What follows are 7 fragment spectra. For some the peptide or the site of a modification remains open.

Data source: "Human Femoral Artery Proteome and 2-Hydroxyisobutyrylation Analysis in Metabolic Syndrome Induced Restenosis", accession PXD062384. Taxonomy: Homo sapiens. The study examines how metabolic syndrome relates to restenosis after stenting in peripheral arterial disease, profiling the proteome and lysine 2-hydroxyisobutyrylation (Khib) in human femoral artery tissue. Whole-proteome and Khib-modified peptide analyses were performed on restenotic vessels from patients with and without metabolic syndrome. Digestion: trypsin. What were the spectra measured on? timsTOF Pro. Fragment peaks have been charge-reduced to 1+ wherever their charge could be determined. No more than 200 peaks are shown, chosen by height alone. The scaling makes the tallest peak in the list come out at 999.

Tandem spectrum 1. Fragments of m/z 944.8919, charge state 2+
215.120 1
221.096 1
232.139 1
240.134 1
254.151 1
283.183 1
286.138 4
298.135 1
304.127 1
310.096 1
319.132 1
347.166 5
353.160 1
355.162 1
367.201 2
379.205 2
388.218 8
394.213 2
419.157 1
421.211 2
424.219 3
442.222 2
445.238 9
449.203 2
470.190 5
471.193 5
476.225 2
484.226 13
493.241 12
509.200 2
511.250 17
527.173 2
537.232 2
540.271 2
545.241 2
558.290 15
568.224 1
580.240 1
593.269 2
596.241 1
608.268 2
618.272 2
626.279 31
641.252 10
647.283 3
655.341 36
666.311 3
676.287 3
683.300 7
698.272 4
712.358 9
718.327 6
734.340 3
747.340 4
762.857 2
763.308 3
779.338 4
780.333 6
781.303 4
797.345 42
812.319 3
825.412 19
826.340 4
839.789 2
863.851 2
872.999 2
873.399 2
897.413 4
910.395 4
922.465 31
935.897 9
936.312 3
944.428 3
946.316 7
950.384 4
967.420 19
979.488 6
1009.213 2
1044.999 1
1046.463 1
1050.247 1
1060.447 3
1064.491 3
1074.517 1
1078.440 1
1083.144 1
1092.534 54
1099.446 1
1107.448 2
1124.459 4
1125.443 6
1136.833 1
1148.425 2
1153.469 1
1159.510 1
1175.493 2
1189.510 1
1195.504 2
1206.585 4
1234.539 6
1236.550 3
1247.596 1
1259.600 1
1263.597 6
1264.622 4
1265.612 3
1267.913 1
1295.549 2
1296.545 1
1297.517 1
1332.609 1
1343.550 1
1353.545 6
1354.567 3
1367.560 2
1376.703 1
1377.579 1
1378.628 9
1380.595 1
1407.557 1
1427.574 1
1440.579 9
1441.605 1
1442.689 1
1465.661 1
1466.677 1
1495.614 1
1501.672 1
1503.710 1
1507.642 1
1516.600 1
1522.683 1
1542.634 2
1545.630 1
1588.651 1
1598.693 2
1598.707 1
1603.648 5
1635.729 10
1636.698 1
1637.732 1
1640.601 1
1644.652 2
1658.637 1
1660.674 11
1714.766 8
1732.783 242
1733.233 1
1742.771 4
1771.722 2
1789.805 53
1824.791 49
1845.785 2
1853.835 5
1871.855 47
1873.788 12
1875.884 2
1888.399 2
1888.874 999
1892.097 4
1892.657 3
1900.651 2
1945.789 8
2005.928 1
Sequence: VEGYSGTAGDSM[Oxidation]AYHN[Deamidated]GR
Probability correct: 55%
Assignments:
y4 484.226
y16 1660.674
y14 1440.579
parent-H2O++ 935.897
y6 718.327
y13 1353.545
y15 1603.648
y3 347.166
b3 286.138
b8-H2O 747.340
y10 1124.459
y10-CH4SO 1060.447
y5 647.283
b7-H2O 676.287
y11 1195.504
b4 449.203
a4 421.211
b15 1542.634
y17-H2O 1771.722
y2 232.139
b12-H2O 1153.469
b16-NH3 1640.601

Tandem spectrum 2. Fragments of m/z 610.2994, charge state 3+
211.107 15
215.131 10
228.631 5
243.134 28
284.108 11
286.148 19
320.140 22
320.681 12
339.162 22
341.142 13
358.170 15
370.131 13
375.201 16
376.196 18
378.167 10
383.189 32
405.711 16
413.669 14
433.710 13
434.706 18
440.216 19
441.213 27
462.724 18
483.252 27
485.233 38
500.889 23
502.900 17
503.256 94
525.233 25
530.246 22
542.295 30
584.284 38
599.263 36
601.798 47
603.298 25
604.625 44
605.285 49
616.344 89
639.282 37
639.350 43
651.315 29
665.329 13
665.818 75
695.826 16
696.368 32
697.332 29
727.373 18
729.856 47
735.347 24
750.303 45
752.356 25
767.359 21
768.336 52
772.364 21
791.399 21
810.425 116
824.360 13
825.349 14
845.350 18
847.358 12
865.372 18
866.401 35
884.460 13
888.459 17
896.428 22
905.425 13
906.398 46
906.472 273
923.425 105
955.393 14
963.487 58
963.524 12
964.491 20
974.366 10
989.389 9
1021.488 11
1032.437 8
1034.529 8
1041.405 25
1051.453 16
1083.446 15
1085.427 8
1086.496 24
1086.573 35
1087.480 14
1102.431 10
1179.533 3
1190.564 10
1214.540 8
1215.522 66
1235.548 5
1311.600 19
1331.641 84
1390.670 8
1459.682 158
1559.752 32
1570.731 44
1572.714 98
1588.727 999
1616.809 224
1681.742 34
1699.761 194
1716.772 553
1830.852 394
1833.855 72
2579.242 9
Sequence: VGP[Oxidation]P[Oxidation]GPSGNAGPP[Oxidation]GPP[Oxidation]GPAGK
Probability correct: 35%
Assignments:
y10 906.472
b11 923.425
y11 963.487
b11-NH3 906.398
parent-NH3+++ 604.625
y7 639.350
b10 866.401
b4 383.189
y18 1559.752
y8 696.368
y6 542.295
y14++ 603.298
y11 isotope 964.491
b5 440.216
b11-H2O 905.425
y12 1034.529

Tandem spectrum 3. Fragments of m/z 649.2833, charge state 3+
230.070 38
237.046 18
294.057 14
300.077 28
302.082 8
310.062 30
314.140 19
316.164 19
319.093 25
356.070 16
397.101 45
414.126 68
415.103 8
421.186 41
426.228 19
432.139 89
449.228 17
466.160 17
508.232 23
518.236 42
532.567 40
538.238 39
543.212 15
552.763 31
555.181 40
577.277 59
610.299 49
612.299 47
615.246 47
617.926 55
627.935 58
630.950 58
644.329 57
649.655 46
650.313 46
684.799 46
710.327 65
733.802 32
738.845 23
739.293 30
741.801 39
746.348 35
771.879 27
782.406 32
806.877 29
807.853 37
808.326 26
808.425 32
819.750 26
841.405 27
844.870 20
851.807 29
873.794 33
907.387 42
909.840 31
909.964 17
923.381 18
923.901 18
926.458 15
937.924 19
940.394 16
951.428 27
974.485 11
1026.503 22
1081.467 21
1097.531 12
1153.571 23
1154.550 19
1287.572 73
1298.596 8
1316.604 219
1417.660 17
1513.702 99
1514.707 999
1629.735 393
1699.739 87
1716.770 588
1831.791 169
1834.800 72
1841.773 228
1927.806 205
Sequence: NDSDPTYGQQ[Deamidated]GHPNTWK
Probability correct: 40%
Could also be: NDSDPTYGQQGHPN[Deamidated]TWK - 35%; NDSDPTYGQ[Deamidated]QGHPNTWK - 15%
The doubt is over which residue is modified.
From protein: Lipoma-preferred partner (LPP, Q93052)
Assignments (top candidate):
y13 1514.707
y15 1716.770
y14 1629.735
y11 1316.604
y16 1831.791
b4 432.139
y15-NH3 1699.739
b4-H2O 414.126
y10++ 577.277
y16-H2O++ 907.387
Q[Deamidated]GHP internal 421.186
y6 782.406
y8-NH3 951.428
y2-NH3 316.164
y12 1417.660
y11-H2O 1298.596

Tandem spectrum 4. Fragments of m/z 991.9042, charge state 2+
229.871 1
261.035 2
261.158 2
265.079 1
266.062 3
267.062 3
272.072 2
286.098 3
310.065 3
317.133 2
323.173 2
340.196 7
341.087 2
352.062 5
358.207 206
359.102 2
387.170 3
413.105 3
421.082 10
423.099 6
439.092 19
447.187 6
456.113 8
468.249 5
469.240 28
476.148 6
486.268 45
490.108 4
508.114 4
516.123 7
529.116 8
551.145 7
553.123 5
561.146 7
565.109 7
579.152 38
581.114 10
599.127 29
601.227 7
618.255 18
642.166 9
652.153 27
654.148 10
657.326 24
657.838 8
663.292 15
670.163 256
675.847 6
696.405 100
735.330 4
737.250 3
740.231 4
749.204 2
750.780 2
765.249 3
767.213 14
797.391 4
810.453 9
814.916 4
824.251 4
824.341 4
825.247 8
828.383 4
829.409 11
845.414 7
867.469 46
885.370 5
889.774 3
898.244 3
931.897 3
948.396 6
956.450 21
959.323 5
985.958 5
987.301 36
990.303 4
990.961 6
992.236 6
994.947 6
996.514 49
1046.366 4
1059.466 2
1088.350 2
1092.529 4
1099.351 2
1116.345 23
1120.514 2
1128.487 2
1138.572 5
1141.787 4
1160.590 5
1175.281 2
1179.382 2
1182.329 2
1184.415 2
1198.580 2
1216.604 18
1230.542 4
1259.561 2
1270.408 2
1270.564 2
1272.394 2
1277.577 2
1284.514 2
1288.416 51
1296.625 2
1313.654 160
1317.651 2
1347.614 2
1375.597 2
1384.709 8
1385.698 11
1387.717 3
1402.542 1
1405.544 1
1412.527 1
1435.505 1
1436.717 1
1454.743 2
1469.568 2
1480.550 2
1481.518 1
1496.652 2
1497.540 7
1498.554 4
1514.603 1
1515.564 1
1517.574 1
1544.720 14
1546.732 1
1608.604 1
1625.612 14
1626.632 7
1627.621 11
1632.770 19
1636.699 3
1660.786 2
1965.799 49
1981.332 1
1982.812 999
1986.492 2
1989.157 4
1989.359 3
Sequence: C[Cysteinyl]ESC[Carbamidomethyl]APGYEGNPIQPGGK
Probability correct: 85%
Formula: C80H123N23O30S3; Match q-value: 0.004; From protein: Basement membrane-specific heparan sulfate proteoglycan core protein (HSPG2, P98160)
Assignments:
parent 1982.812
b5 670.163
y4 358.207
y13 1313.654
y7 696.405
y10 996.514
y9 867.469
y5 486.268
b8 987.301
b4 599.127
y5-NH3 469.240
b5-H2O 652.153
y13++ 657.326
b9 1116.345
b3 439.092
y12 1216.604
PGYEGN internal 618.255
y15 1544.720
b6 767.213
b14 1625.612
b3-H2O 421.082
b4-H2O 581.114
y8 810.453
a5 642.166
y4-H2O 340.196
b13 1497.540
PGYE internal 447.187
b2 352.062
b13 isotope 1498.554
y13-NH3 1296.625
b6-H2O 749.204
y3 261.158
a9 1088.350
y12-H2O 1198.580

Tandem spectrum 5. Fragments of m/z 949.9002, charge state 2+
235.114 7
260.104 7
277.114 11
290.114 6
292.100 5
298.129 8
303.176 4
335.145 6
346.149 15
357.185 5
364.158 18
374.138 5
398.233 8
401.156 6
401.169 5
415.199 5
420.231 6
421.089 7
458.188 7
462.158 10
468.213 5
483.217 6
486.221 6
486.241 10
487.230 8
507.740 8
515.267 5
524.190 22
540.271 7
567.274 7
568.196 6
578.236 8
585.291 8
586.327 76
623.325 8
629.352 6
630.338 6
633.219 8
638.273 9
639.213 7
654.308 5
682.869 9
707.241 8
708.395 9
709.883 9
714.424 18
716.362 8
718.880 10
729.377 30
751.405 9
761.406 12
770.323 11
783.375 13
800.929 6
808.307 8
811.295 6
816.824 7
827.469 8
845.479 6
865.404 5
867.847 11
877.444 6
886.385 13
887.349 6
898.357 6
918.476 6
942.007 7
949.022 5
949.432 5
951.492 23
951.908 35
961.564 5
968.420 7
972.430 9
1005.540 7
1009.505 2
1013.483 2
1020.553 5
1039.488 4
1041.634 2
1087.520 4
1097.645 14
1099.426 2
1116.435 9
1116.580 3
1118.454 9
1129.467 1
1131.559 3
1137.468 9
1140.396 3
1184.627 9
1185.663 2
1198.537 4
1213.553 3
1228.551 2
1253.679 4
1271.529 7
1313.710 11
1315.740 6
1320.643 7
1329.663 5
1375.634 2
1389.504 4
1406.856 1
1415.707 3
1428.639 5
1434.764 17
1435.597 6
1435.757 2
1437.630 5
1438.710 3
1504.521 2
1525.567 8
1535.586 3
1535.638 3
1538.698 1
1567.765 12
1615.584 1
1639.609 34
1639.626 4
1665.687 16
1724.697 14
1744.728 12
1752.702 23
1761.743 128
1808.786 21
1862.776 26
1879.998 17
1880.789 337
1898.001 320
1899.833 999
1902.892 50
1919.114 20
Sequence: HPEC[Carbamidomethyl]FVC[Carbamidomethyl]ADC[Carbamidomethyl]NLNLK and a sodium ion in place of a proton (+21.982 Da), position not fixed by the fragments
Probability correct: 40%
Assignments:
y14 1761.743
b13 1639.609
b14 1752.702
b4 524.190
b3 364.158
b3-H2O 346.149
a14 1724.697
y14-NH3 1744.728
y6 761.406
b14-H2O++ 867.847
b6 770.323
b12 1525.567
b13-H2O++ 811.295
y12 1535.638
y11 1375.634
y10 1228.551
y9 1129.467

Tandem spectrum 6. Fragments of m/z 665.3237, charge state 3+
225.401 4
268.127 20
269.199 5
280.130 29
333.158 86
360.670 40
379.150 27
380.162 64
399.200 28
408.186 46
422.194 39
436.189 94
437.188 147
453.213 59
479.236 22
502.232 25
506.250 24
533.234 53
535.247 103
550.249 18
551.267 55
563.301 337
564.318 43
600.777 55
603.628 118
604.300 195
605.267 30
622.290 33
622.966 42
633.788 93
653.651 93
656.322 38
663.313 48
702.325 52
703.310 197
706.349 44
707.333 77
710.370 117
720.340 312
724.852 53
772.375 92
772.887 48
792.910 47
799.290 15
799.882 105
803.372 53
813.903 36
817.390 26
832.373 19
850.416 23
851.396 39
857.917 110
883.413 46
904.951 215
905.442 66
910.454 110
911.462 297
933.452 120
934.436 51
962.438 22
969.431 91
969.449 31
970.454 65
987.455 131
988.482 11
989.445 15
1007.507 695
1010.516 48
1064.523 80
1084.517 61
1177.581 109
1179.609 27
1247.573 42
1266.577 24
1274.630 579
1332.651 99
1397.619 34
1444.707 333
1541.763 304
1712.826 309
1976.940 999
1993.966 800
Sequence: QGPP[Oxidation]GPP[Oxidation]GPP[Oxidation]GPP[Oxidation]SFPGPHR
Probability correct: 70%
Assignments:
parent 1993.966
y9 1007.507
y12 1274.630
y5 563.301
y14 1444.707
b8 720.340
y15 1541.763
y18++ 904.951
b8-NH3 703.310
b11 987.455
y19++ 933.452
y18+++ 603.628
y6 710.370
y8 910.454
y11 1177.581
y16++ 799.882
b5-NH3 436.189
y10 1064.523
b12 1084.517
b5 453.213
b6-NH3 533.234
b8-H2O 702.325
b7 663.313
b11-H2O 969.449
y7++ 399.200
b9 817.390
P[Oxidation]SFPG internal 502.232
b14-H2O 1266.577

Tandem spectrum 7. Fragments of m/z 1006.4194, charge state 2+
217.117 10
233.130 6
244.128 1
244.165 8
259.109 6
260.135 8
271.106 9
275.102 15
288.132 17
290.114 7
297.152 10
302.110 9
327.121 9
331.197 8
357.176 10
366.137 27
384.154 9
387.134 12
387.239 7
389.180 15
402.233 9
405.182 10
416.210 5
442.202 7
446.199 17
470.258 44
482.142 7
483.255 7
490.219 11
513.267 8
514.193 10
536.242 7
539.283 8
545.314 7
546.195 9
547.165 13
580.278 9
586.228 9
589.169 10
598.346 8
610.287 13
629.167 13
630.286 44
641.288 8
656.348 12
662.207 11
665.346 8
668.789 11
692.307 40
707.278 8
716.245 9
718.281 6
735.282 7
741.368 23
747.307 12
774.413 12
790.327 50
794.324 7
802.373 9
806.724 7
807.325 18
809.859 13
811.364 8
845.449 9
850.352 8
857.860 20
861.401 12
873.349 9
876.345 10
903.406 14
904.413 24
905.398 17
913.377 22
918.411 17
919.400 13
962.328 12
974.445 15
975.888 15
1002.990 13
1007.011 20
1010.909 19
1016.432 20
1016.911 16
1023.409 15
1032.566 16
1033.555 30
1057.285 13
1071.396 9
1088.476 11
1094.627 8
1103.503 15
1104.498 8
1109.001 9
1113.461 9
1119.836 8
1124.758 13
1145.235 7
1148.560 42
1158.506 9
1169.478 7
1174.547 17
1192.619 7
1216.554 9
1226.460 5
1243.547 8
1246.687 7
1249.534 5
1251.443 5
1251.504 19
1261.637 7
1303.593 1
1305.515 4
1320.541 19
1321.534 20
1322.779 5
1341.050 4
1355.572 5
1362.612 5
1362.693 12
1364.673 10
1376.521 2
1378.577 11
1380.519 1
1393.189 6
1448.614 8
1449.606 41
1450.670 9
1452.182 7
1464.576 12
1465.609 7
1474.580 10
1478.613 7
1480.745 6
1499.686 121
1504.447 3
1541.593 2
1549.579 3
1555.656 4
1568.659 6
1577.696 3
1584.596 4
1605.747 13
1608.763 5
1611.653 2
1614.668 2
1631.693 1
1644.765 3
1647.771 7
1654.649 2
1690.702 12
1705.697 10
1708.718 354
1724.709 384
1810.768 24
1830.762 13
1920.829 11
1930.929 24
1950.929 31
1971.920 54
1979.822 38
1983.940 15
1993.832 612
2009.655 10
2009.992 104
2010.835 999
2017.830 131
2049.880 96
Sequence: WTP[Oxidation]YQGC[Carbamidomethyl]EALC[Carbamidomethyl]C[Carbamidomethyl]PEPK
Probability correct: 60%
Could also be: W[Oxidation]TPYQGC[Carbamidomethyl]EALC[Carbamidomethyl]C[Carbamidomethyl]PEPK - 5%
The doubt is over which residue is modified.
Assignments (top candidate):
y14 1724.709
y6 790.327
y5 630.286
y4 470.258
b5 692.307
y15++ 913.377
y11 isotope 1321.534
y11 1320.541
b2 288.132
y8 974.445
y9 1103.503
y7 903.406
y9 isotope 1104.498
y12 1448.614
a2 260.135
y2 244.165
y13 1611.653